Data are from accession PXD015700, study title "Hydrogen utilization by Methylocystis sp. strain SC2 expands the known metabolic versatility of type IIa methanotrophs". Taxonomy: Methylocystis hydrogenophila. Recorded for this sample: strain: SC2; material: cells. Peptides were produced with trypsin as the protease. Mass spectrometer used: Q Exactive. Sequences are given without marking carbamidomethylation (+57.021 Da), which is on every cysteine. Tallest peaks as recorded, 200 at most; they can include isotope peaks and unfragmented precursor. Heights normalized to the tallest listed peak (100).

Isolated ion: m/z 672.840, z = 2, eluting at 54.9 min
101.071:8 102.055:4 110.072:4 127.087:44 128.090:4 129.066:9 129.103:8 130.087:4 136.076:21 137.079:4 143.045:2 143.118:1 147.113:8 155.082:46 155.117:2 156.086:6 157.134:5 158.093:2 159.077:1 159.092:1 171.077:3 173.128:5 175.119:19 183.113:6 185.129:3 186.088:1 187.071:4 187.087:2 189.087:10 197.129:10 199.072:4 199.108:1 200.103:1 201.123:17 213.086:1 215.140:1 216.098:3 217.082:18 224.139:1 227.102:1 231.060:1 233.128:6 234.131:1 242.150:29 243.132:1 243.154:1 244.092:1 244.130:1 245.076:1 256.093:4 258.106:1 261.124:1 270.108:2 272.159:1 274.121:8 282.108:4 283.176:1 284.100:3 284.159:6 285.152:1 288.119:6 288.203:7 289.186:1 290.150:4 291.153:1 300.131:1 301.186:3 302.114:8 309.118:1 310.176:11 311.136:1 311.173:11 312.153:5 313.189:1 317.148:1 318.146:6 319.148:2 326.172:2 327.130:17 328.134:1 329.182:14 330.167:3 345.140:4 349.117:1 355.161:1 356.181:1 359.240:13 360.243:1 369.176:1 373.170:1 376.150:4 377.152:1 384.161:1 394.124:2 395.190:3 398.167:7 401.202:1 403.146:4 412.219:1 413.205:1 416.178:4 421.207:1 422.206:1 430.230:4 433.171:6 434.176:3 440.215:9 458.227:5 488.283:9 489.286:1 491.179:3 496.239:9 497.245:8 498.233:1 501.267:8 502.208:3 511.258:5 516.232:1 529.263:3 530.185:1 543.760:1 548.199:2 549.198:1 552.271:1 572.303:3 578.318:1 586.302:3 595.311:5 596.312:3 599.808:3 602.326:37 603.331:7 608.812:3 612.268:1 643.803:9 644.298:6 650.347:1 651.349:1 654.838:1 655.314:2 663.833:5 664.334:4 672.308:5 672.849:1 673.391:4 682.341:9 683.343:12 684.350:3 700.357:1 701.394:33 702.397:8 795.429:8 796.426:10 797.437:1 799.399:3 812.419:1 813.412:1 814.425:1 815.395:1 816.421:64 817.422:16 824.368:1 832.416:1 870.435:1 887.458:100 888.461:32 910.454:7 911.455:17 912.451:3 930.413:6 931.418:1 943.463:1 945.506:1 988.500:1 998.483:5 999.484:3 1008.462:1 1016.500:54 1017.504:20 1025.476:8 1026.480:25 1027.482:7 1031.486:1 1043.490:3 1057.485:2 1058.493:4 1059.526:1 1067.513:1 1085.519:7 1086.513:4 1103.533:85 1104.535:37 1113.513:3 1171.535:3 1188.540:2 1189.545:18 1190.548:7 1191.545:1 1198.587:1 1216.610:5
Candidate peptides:
1) GALSEADVNEALR [high, 99%]
PTMs: none | Chemical formula: C55H93N17O22 | Calculated mass: 1343.6681 Da | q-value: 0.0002 | Protein: Signal recognition particle protein (ffh, A0ABX6EHS4) | Residues the ladder does not order: G1-A2
Peak identities: y1 175.119; y2 288.203; y3 359.240; y4 488.283; y5 602.326; y6 701.394; y7 816.421; y8 887.458; y9 1016.500; y10 1103.533; y10^2+ 552.271; y11 1216.610; y11^2+ 608.812; b2 129.066; b3 242.150; b4 329.182; b5 458.227; b6 529.263; b11 1057.485; y1-NH3 158.093; y7-NH3 799.399; y8-NH3 870.435; y9-H2O 998.483; y10-H2O 1085.519; y10-NH3^2+ 543.760; y11-H2O^2+ 599.808; b3-H2O 224.139; b4-H2O 311.173; b5-H2O 440.215; a2 101.071; a4 301.186; a5 430.230; a6 501.267; precursor-H2O^2+ 663.833; internal AL-CO 157.134; internal AD-CO 159.077; internal LS-CO 173.128; internal LS-H2O 183.113; internal AL 185.129; internal AD 187.071; internal SE-CO 189.087; internal SE-H2O 199.072; internal LS 201.123; internal NE-CO 216.098; internal SE 217.082; internal NE 244.092; internal SEA-H2O 270.108; internal ALS 272.159; internal SEA 288.119; internal LSE-H2O 312.153; internal LSE 330.167; internal ALSE 401.202; internal SEAD 403.146; imm E 102.055; b3 isotope 243.154; y3 isotope 360.243; y4 isotope 489.286; y5 isotope 603.331; precursor-H2O^2+ isotope 664.334; y6 isotope 702.397; y7 isotope 817.422; y8 isotope 888.461; y9-H2O isotope 999.484; y9 isotope 1017.504; y10-H2O isotope 1086.513; y10 isotope 1104.535
Probably co-isolated: GPYDDLSVGEYK, 2+, precursor 671.81. Ions: y1 147.113; b2 155.082; y2 310.176; b3 318.146; b4 433.171; y4 496.239; b5 548.199; y5 595.311; y6 682.341; y7 795.429; y8 910.454; y9 1025.476; y10 1188.540